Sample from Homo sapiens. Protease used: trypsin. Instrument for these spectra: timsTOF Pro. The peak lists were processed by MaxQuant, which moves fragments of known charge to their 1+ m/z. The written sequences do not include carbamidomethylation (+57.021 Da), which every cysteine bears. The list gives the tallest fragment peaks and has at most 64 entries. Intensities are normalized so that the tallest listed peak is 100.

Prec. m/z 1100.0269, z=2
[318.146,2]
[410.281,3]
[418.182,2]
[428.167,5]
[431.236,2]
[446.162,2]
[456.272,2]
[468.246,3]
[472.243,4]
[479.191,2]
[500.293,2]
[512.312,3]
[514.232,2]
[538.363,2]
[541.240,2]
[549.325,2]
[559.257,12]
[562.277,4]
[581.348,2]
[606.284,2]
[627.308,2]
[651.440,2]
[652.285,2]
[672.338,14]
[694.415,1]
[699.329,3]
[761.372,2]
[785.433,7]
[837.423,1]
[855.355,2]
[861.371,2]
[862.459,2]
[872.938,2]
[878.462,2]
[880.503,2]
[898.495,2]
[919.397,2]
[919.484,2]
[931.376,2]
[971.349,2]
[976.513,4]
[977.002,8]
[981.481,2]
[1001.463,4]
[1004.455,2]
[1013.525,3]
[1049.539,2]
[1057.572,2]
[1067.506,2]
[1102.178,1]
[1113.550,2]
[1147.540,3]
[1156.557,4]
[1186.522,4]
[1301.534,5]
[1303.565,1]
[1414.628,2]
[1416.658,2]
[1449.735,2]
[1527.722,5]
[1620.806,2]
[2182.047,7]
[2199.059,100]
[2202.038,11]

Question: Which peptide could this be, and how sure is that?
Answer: CSPTLLLLN[+0.9840]GQAACHMAQGR (firm)

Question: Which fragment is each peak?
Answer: b4-H2O+ at 428.167, y4+ at 431.236, b4+ at 446.162, internal-PTLLL at 538.363, b5-H2O+ at 541.240, b5+ at 559.257, y5+ at 562.277, internal-PTLLLL at 651.440, b6+ at 672.338, y6+ at 699.329, b7+ at 785.433, b8-H2O+ at 880.503, b8+ at 898.495, y18++ at 976.513, b19-NH3++ at 1004.455, b9+ at 1013.525, y11+ at 1186.522, y12+ at 1301.534, y13+ at 1414.628, y14+ at 1527.722, precursor+ at 2199.059

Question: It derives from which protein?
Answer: Coatomer subunit epsilon (COPE, O14579), residues 212 to 231.